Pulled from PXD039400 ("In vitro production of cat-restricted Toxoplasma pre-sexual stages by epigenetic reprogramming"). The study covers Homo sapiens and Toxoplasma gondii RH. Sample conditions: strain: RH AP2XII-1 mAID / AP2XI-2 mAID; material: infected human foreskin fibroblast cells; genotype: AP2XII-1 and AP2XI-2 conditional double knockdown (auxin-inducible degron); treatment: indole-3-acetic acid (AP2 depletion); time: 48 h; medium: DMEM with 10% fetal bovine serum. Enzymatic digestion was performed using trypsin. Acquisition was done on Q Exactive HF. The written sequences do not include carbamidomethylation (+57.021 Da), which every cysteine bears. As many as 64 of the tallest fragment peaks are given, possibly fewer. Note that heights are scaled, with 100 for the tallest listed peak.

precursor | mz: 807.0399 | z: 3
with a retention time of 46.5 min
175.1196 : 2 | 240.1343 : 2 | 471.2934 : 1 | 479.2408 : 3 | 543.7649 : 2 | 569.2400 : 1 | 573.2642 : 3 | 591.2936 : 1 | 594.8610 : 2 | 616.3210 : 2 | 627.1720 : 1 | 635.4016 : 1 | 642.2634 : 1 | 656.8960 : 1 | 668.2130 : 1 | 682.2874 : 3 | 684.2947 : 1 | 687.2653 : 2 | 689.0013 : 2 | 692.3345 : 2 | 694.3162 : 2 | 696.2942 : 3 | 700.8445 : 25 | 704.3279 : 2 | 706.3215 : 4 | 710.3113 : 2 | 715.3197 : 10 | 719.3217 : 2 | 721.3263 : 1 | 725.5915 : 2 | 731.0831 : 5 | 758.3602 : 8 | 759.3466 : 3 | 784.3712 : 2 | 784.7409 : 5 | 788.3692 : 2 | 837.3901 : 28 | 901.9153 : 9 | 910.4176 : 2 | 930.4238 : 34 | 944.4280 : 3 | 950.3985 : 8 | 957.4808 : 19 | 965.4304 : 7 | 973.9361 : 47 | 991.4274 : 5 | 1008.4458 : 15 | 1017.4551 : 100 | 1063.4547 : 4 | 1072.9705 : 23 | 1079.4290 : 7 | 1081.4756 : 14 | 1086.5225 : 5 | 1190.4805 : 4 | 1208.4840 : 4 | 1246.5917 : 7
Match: GSLQSSGEGTDAKDEVREPEGDR
Confidence: 99%
Other contenders: none in contention
PTMs: none; Elemental formula: C95H155N31O43; Backbone bonds with an ion: 12 of 22; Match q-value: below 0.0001; Source protein: TPR domain-containing protein (BN1205_079020, B6KAM8); Position in protein: 150-172; Species: Toxoplasma gondii; Observed mass: 2418.098 Da; Order not fixed by the main ion series: G1-L3, G9-T10, A12-D14, V16-E18, P19-D22
Matched peaks:
  175.1196 y1
  240.1343 b3-H2O
  479.2408 y8^2
  543.7649 y9^2
  573.2642 y5
  684.2947 y6-H2O
  692.3345 y12-NH3^2
  700.8445 y12^2
  721.3263 y20^3
  758.3602 y13^2
  837.3901 y15^2
  901.9153 y16^2
  930.4238 y17^2
  957.4808 y8
  965.4304 y18-NH3^2
  973.9361 y18^2
  1008.4458 y19-H2O^2
  1017.4551 y19^2
  1072.9705 y20-NH3^2
  1081.4756 y20^2
  1086.5225 y9